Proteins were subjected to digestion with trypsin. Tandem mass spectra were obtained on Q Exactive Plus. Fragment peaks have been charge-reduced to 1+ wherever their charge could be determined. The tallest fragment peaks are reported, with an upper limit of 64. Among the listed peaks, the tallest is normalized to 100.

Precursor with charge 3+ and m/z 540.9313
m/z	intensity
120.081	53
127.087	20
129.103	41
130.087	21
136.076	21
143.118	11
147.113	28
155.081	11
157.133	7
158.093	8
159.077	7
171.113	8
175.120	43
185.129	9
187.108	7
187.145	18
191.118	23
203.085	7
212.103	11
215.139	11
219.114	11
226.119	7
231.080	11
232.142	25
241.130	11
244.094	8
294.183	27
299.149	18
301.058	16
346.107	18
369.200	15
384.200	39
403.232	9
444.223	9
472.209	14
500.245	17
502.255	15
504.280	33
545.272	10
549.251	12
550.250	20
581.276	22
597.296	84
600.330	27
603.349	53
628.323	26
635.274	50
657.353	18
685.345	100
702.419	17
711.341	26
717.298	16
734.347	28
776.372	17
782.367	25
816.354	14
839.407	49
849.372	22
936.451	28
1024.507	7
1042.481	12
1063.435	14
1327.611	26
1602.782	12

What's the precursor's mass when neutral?
1619.772 Da, calculated as (m/z − 1.00728) × 3.

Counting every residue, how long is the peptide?
The peptide has 13 residues.

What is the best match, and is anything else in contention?
RNYDLNHEGIDFK (secure)

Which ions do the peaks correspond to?
120.081 (immonium F); 129.103 (y1-H2O+); 130.087 (y1-NH3+); 136.076 (immonium Y); 147.113 (y1+); 294.183 (y2+); 504.280 (y4-H2O+); 550.250 (b9++); 776.372 (b6+); 1042.481 (b8+); 1327.611 (b11+)